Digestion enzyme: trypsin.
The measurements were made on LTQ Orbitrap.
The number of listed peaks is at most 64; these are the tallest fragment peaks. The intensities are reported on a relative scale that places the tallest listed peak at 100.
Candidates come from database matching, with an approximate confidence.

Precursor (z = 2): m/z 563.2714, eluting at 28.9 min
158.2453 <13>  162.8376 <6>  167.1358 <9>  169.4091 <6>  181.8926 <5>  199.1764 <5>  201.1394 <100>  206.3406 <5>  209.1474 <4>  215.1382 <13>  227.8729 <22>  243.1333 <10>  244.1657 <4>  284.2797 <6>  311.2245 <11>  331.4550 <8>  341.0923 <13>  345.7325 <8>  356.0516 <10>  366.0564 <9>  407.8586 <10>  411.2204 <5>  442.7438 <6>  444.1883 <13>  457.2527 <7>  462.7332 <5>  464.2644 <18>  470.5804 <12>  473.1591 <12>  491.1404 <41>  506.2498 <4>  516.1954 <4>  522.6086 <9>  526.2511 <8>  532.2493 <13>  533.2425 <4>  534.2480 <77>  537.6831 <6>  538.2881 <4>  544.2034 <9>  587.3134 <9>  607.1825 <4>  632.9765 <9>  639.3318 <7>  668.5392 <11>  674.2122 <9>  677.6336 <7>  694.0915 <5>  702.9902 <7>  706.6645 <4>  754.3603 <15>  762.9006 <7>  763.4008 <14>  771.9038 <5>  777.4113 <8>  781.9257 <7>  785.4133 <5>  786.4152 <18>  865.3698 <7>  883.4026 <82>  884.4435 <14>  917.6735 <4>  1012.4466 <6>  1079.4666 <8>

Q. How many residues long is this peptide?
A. 9 amino acid residues.

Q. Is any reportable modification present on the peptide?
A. Yes, it carries deamidation on Q2 and deamidation on N4.

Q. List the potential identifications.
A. LQ[+0.9840]EN[+0.9840]LDYTK - 0.99

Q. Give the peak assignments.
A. 411.2204 [y3], 526.2511 [y4], 639.3318 [y5], 754.3603 [y6], 883.4026 [y7], 1012.4466 [y8], 243.1333 [b2], 215.1382 [a2]

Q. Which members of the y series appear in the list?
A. y3, y4, y5, y6, y7 and y8.